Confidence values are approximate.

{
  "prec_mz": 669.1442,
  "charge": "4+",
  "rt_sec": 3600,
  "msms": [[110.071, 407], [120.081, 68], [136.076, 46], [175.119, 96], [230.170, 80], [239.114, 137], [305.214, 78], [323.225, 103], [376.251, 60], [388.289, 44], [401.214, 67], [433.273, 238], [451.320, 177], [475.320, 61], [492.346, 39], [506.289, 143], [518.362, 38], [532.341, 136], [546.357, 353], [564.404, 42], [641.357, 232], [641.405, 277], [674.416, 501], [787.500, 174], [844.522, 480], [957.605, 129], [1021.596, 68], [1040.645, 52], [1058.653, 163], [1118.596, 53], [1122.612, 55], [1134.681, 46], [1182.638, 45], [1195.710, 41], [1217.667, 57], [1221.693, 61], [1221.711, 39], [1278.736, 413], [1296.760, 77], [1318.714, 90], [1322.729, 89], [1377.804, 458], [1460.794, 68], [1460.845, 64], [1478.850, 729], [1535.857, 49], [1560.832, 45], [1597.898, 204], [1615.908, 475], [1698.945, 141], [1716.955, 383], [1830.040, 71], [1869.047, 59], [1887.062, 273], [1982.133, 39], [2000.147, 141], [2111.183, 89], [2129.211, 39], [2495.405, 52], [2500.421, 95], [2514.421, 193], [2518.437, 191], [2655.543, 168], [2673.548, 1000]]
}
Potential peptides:
* (tmtpro)-GAIQLGITHTVGSLSTK(tmtpro)PER: 98%
Chemical formula: C105[13C]14H203N29[15N]4O35 | Monoisotopic mass: 2672.5470 Da | Matched intensity: 73% | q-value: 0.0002 | Protein: Phosphatidylinositol 4-phosphate 5-kinase type-1 alpha (Pip5k1a, D3ZSI8) | Location: 71-90 | Species: Rattus norvegicus | Residues the ladder does not order: G1-A2, S15-K17, P18-E19
Labelled peaks: 175.12 is y1, 401.21 is y3, 1021.60 is y6, 1134.68 is y7, 1221.71 is y8, 1278.74 is y9, 1377.80 is y10, 1478.85 is y11, 1615.91 is y12, 1716.96 is y13, 1830.04 is y14, 1887.06 is y15, 2000.15 is y16, 433.27 is b2, 546.36 is b3, 674.42 is b4, 787.50 is b5, 844.52 is b6, 957.61 is b7, 1058.65 is b8, 1195.71 is b9, 1296.76 is b10, 1460.85 is y11-18, 1597.90 is y12-18, 1698.95 is y13-18, 1869.05 is y15-18, 1982.13 is y16-18, 2111.18 is y17-17, 1040.65 is b8-18, 518.36 is a3, 2673.55 is p, 239.11 is int TH, 110.07 is imm. H, 305.21 is cleaved tag

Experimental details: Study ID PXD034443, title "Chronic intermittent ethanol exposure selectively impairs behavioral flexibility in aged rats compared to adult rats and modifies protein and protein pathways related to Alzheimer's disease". Sample from Rattus norvegicus. The sample was digested using trypsin. MS/MS acquired on Q Exactive HF.